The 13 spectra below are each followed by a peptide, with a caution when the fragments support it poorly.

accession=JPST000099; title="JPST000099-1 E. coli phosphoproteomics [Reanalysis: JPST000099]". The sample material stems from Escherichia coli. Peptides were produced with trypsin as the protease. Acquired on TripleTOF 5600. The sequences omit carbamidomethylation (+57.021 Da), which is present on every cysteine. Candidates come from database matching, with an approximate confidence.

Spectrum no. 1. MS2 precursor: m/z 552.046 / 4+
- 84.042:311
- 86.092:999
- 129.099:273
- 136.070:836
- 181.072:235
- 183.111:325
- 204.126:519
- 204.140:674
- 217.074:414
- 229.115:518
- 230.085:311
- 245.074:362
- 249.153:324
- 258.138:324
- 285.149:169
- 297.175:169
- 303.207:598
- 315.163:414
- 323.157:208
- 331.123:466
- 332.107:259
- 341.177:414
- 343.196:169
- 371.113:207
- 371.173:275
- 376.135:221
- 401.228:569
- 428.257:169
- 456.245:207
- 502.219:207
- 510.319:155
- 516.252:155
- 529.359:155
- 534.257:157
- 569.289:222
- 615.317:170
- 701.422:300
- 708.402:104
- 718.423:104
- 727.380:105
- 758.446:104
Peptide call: LDESGIVYIGAEVTGGDILVGK
Confidence: possible, 60%
Also possible: other, possible, 40%
Fragment annotation: y3 303.207; y7 701.422; y8 758.446; b2 229.115; b5 502.219

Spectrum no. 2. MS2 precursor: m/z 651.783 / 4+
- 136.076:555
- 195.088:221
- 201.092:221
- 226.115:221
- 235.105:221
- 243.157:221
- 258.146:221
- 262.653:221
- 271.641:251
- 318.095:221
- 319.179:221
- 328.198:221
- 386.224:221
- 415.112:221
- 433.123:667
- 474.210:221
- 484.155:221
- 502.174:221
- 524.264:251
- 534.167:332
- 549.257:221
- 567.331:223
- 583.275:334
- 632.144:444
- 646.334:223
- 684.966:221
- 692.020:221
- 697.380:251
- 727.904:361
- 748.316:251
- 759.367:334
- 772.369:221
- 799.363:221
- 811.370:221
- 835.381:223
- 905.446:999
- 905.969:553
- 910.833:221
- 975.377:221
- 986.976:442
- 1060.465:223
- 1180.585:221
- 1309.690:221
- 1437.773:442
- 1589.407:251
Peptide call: RFHTLSGGKPQVEGAEDYTDS[Phospho]DD
Confidence: probable, 85%
Also possible: other, unlikely, 15%
Theoretical neutral mass: 2603.0813 Da | Stretches of unproven order: R1-T4, S6-E13, G14-D17, T19-D23
Fragment annotation: y5 632.144; y18++ 975.377; b4++ 271.641; b13 1437.773; b17++ 905.446; b18++ 986.976; y3-H3PO4 318.095; y4-H3PO4 433.123; y5-H3PO4 534.167; b4-H2O 524.264; b5-H2O++ 319.179; internal LSG 258.146; imm Y 136.076

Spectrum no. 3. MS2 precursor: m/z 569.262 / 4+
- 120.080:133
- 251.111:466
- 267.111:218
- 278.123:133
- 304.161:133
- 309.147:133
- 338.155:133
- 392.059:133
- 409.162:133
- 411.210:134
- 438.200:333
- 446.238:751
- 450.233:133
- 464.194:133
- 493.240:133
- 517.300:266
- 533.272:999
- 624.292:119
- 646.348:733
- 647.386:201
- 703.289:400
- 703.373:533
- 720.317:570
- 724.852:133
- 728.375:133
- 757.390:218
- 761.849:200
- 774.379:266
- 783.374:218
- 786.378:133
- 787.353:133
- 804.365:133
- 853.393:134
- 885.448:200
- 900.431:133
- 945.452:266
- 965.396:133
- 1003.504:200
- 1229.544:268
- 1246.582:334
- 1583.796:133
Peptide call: [Acetyl]-M[Oxidation]HENQQPQTEAFELSAAER
Confidence: probable, 90%
Also possible: none
Theoretical neutral mass: 2273.0019 Da | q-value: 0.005 | Stretches of unproven order: M1-Q6, P7-E13, E18-R19
Fragment annotation: y2 304.161; y4 446.238; y5 533.272; y6 646.348; y13++ 724.852; y7-H2O 757.390; imm F 120.080

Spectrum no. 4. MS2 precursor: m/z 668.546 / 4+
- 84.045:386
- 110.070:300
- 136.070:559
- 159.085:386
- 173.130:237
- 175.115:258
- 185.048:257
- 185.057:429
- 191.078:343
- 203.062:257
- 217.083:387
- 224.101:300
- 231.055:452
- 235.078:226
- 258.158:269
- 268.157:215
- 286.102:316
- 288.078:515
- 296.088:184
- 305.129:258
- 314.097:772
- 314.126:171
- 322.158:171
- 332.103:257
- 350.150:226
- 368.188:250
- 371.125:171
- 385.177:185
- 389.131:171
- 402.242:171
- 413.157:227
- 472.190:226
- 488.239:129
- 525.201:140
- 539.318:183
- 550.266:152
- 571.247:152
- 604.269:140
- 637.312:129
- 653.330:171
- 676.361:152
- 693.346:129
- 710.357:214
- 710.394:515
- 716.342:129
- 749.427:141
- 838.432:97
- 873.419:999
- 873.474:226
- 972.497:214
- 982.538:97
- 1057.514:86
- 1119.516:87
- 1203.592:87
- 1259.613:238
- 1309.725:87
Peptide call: DDTVYWVESDTTGDDVYGNHQVR
Confidence: possible, 60%
Also possible: other, possible, 40%
Fragment annotation: y1 175.115; y3 402.242; y5 653.330; y6 710.357; y7 873.419; y8 972.497; b2 231.055; b3 332.103; b3-H2O 314.097; b4-H2O 413.157; a2 203.062; internal GDD 288.078; imm E-H2O 84.045; imm H 110.070

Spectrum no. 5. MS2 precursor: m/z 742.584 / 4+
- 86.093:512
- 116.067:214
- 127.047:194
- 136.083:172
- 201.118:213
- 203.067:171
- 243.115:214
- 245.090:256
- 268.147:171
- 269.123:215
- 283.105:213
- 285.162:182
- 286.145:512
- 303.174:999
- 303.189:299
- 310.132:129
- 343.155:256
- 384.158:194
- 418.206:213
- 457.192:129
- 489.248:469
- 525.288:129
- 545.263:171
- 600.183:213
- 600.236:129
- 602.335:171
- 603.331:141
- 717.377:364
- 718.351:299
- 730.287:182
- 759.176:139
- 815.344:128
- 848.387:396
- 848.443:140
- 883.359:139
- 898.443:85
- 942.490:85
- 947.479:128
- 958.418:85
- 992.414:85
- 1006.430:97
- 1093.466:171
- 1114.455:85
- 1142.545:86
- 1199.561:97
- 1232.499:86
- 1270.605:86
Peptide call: DSGQNDLIDEDTRDM[Oxidation]LEGVMDIADQR
Confidence: probable, 85%
Also possible: other, unlikely, 15%
Theoretical neutral mass: 2966.2870 Da | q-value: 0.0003 | Stretches of unproven order: D1-S2, G3-L7, I8-D9, E10-G18, M20-D21, Q25-R26
Fragment annotation: y2 303.174; y3 418.206; y4 489.248; y5 602.335; y7 848.387; y8 947.479; b2 203.067; b7 730.287; b9 958.418; b6-NH3 600.183

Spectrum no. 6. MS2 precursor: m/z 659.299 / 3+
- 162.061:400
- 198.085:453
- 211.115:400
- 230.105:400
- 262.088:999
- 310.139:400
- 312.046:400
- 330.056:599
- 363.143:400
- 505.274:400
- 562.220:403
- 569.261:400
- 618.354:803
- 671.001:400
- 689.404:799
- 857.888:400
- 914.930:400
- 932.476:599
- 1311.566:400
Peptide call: M[Oxidation]NTEATHDQNEALTTGAR
Confidence: probable, 90%
Also possible: none
Theoretical neutral mass: 1974.8701 Da | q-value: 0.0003 | Stretches of unproven order: T3-Q9, N10-E11, T14-R18
Fragment annotation: y5 505.274; y6 618.354; y7 689.404; y9 932.476; y16++ 857.888; y17++ 914.930; b2 262.088

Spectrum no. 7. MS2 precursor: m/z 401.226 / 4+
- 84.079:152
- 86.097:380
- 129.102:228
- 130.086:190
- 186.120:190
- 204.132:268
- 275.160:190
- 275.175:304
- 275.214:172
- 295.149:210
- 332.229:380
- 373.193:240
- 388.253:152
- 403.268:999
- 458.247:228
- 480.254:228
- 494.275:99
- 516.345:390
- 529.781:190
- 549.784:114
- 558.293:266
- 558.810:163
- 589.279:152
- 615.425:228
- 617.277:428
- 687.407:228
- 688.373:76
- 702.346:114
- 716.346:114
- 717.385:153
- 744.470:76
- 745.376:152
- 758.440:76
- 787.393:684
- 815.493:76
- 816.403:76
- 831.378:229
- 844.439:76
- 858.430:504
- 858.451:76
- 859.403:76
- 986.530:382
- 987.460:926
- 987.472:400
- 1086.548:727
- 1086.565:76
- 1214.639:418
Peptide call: GVHEGHVAAEVIAGKK
Confidence: confident, 99%
Also possible: none
Theoretical neutral mass: 1600.8685 Da | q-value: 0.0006 | Stretches of unproven order: G1-H6, G14-K16
Fragment annotation: y3 332.229; y4 403.268; y5 516.345; y6 615.425; y7 744.470; y8 815.493; b6 617.277; b7 716.346; b8 787.393; b9 858.430; b10 987.460; b11 1086.548; y1-NH3 130.086; a2 129.102; imm L/I 86.097

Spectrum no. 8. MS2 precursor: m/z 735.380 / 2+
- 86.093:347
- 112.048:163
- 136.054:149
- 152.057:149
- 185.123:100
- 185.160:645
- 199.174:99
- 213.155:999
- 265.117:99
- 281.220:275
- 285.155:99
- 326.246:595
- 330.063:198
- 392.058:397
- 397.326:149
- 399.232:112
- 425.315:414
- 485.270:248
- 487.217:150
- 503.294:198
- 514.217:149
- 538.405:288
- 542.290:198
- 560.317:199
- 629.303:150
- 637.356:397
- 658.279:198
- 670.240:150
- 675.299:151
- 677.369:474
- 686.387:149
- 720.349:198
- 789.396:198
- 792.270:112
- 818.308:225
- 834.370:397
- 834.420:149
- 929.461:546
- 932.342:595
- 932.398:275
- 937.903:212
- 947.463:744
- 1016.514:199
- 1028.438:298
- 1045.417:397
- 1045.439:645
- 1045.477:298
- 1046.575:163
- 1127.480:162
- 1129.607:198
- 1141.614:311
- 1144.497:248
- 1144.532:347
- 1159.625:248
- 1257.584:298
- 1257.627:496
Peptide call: LVLVLNCGSSS[Phospho]LK
Confidence: possible, 50%
Also possible: LVLVLNCGSS[Phospho]SLK, unlikely, 35%; LVLVLNCGS[Phospho]SSLK, unlikely, 10%
Same sequence; the site is what is uncertain.
Fragment annotation, assuming the first: y4 514.217; y6 658.279; y7 818.308; y8 932.342; y9 1045.439; y10 1144.497; y11 1257.584; y11++ 629.303; b3 326.246; b4 425.315; b5 538.405; y8-H3PO4 834.370; y9-H3PO4 947.463; y10-NH3 1127.480; y11-H3PO4 1159.625; p-H3PO4++ 686.387

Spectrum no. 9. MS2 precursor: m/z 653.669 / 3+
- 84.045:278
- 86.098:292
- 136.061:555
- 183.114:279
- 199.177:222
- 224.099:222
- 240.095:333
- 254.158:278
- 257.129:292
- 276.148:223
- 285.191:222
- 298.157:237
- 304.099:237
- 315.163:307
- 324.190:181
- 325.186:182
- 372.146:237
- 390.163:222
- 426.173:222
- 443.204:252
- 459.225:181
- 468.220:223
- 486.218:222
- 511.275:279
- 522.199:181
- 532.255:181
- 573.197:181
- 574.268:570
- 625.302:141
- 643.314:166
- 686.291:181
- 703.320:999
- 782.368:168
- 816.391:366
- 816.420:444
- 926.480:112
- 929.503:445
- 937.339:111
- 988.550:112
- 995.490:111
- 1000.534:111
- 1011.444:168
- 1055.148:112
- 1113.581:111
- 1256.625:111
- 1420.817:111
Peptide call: STSNILSAANALIENNNGR
Confidence: probable, 90%
Also possible: none
Theoretical neutral mass: 1957.9817 Da | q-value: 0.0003 | Stretches of unproven order: S1-N4, I5-S7, A8-N10, A11-L12, N15-R19
Fragment annotation: y5 574.268; y6 703.320; y7 816.391; y9 1000.534; y12 1256.625; b4 390.163; y4-NH3 443.204; y6-NH3 686.291; b4-H2O 372.146; b5-NH3 486.218; imm E-H2O 84.045; imm L/I 86.098

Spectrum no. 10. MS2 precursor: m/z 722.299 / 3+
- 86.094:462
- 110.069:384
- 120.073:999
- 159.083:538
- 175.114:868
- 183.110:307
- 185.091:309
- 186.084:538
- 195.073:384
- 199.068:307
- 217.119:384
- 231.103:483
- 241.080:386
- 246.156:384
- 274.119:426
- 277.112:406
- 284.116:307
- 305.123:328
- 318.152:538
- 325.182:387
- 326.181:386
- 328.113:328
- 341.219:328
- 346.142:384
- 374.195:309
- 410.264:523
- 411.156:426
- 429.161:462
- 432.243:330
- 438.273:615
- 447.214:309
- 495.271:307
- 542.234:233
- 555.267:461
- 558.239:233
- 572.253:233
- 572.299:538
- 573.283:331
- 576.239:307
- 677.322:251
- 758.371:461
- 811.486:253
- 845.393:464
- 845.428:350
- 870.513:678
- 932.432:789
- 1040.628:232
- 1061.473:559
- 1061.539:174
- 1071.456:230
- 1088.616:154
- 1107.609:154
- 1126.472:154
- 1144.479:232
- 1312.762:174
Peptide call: ETDTFDTFM[Oxidation]ESSWYYAR
Confidence: probable, 90%
Also possible: none
Theoretical neutral mass: 2163.8732 Da | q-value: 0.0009 | Stretches of unproven order: E1-M9, W13-Y15, A16-R17
Fragment annotation: y2 246.156; y5 758.371; y6 845.393; y7 932.432; y8 1061.473; y4-NH3 555.267; b3-H2O 328.113; b4-H2O 429.161; b5-H2O 576.239

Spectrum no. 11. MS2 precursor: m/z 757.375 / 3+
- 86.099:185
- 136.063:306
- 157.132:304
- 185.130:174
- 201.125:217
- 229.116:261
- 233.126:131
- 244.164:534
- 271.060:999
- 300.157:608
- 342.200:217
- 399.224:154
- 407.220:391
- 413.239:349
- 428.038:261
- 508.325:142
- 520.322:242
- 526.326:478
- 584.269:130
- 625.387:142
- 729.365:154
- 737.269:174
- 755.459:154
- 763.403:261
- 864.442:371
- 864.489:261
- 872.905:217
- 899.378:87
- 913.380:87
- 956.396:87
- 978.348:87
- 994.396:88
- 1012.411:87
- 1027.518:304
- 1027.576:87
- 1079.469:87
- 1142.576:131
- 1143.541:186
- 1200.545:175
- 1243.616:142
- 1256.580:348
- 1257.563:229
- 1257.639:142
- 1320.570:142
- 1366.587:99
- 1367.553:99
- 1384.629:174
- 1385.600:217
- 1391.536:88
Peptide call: ALDIIVTCQGGDYTNEIYPK
Confidence: confident, 99%
Also possible: none
Theoretical neutral mass: 2269.0936 Da | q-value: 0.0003 | Stretches of unproven order: A1-L2, T7-C8, G10-D12, N15-E16, I17-Y18, P19-K20
Fragment annotation: y2 244.164; y4 520.322; y6 763.403; y7 864.442; y8 1027.518; y11 1256.580; y12 1384.629; y15++ 872.905; b2 185.130; b3 300.157; b4 413.239; b5 526.326; b6 625.387; b12 1243.616; b5-H2O 508.325; a2 157.132; internal VT 201.125; imm L/I 86.099

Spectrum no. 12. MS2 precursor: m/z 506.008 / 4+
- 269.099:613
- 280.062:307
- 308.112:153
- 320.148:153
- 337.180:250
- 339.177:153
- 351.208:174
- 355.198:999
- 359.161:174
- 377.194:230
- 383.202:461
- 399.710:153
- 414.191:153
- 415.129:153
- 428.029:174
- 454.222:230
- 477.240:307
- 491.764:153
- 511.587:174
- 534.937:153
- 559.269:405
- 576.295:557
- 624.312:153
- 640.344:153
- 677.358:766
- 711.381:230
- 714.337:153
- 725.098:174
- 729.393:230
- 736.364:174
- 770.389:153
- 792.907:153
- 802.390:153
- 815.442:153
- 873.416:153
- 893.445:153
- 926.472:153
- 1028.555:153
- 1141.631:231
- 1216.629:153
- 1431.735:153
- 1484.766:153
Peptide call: ETGIASVKANGTSQTVKDNT
Confidence: probable, 90%
Also possible: none
Theoretical neutral mass: 2020.0073 Da | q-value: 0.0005 | Stretches of unproven order: E1-S6, V7-G11, T12-S13, K17-T20
Fragment annotation: y4 477.240; y5 576.295; y6 677.358; y6++ 339.177; b6 559.269; b11 1028.555; b13 1216.629; y16-NH3++ 802.390; b5-H2O 454.222; b7-H2O 640.344

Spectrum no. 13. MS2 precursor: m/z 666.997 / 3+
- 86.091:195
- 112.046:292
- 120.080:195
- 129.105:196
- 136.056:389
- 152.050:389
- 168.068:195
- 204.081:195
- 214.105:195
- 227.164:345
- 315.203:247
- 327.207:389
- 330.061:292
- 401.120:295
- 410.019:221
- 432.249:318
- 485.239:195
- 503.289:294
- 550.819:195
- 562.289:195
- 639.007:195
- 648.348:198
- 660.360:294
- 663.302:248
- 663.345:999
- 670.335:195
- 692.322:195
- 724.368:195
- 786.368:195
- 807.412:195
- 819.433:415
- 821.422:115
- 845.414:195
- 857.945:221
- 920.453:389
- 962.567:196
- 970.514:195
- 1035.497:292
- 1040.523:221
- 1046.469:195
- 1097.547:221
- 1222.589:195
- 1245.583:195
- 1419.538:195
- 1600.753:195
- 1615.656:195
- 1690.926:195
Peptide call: VLNIFPS[Phospho]IDTGVCAASVR
Confidence: probable, 90%
Also possible: none
Theoretical neutral mass: 1997.9646 Da | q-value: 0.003 | Stretches of unproven order: V1-N3, I4-I8, T10-C13, A15-R18
Fragment annotation: y4 432.249; y5 503.289; y9 920.453; y10 1035.497; b3 327.207; imm F 120.080